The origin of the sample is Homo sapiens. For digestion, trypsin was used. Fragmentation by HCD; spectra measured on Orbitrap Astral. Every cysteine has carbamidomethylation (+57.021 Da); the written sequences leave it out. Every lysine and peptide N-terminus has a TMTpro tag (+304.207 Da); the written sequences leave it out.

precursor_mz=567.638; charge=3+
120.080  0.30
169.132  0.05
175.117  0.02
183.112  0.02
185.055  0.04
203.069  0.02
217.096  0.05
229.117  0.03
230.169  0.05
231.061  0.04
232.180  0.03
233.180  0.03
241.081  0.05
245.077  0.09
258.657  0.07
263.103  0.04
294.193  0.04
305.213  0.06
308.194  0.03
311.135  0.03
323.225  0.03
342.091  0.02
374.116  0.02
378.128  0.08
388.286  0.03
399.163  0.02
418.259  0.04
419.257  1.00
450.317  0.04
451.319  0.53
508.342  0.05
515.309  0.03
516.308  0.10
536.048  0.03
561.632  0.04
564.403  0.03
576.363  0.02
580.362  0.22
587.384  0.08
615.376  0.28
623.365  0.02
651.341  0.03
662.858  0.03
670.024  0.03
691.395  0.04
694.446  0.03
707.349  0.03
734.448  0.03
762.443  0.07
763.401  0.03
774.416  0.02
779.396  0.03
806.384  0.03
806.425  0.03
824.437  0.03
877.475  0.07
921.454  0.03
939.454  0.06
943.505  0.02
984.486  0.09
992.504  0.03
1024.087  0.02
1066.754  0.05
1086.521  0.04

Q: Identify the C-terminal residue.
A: K = lysine.

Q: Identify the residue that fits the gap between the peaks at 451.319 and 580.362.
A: A difference of 129.043 is observed; it matches glutamate (E), residue mass 129.043.

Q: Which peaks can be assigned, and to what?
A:
451.319	y1
580.362	y2
824.437	y4
939.454	y5
1086.521	y6
419.257	b1
516.308	b2
615.376	b3
762.443	b4
877.475	b5
992.504	b6
691.395	y3-H2O
806.425	y4-H2O
921.454	y5-H2O
587.384	a3
734.448	a4
561.632	precursor-H2O^3
231.061	int(DD)
245.077	int(DE)
263.103	int(FD)
374.116	int(DEE)
378.128	int(FDD)
120.080	F immonium
305.213	intact tag

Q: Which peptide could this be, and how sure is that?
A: NPVFDDEEK
Match confidence: 99%
Alternatives: none found

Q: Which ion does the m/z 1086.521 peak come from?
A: m/z 1086.521: y6, the last 6 residues (FDDEEK), charge 1+.

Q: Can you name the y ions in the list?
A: y1, y2, y4, y5 and y6.